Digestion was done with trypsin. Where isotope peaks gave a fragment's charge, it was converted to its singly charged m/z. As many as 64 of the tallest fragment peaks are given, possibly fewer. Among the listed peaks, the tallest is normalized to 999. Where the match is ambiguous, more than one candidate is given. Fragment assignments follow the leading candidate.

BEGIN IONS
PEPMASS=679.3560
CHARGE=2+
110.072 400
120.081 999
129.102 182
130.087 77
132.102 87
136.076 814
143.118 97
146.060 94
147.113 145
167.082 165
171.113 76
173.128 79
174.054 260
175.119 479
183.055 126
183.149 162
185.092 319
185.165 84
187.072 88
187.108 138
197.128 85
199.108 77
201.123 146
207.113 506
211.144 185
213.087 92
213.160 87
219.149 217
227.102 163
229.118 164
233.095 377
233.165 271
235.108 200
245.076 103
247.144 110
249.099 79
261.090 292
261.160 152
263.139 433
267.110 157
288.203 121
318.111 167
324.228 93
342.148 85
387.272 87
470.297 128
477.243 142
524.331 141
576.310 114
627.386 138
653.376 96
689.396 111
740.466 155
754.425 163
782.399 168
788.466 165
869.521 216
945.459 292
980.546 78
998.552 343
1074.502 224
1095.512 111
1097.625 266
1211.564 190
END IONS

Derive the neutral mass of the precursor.
M = (m/z − 1.00728) × 2 = 1356.697 Da.

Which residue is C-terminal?
It is leucine or isoleucine (L/I).

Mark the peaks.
{"a2": 233.095, "y8": 998.552, "b2": 261.090, "y9": 1097.625, "y7": 869.521, "y6": 740.466, "y5": 627.386, "b9-H2O": 1095.512, "y1": 132.102, "b3-H2O": 342.148, "y8-H2O": 980.546}

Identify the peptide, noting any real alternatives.
1. EMVEELRPEII (prob. 0.98)